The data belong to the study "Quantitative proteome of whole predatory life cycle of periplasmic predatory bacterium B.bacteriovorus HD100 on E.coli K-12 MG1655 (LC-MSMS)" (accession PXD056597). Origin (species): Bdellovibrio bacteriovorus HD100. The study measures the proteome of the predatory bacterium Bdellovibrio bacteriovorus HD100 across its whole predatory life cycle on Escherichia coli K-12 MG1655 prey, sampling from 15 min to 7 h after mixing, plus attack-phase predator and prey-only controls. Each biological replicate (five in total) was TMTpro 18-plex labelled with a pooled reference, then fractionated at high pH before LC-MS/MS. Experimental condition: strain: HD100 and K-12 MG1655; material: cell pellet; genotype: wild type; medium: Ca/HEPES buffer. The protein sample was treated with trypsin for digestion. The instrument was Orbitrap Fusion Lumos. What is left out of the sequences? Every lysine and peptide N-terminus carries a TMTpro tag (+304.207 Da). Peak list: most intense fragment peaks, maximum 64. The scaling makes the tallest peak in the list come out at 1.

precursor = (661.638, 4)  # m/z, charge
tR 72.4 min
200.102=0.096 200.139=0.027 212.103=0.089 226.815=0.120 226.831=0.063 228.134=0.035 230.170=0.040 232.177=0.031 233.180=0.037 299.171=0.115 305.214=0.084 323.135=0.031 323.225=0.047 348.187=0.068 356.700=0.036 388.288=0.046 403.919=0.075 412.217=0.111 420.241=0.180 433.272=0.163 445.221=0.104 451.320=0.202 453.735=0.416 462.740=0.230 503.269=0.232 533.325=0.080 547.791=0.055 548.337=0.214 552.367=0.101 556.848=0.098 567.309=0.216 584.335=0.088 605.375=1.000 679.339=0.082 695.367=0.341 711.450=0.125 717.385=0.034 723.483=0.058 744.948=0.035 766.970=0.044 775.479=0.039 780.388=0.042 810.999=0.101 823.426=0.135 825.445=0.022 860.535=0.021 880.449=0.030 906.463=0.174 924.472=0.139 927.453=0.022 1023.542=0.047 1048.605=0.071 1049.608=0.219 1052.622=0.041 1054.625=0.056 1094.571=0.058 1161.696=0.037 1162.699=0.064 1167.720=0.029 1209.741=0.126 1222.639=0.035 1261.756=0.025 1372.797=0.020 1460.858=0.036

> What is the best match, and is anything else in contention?
DFQQTVAQVLPNDKK - 99%

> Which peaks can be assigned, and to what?
200.102	int(AQ)
200.139	int(QV-CO)
212.103	int(PN)
228.134	int(QV)
299.171	int(VAQ)
305.214	intact tag
403.919	y5+++
420.241	b1
451.320	y1
548.337	y4-NH3++
556.848	y4++
567.309	b2
605.375	y5++
695.367	b3
711.450	y7++
766.970	y8-NH3++
775.479	y8++
810.999	y9++
823.426	b4
860.535	y10++
906.463	b5-H2O
924.472	b5
1023.542	b6
1094.571	b7
1209.741	y5
1222.639	b8

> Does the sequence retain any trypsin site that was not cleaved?
1 left uncut: after K14.

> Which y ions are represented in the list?
y1, y4, y5, y7, y8, y9 and y10.

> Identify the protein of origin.
Outer membrane lipoprotein BamD-like domain-containing protein (Bd2102, Q6MLB2), residues 63 to 77.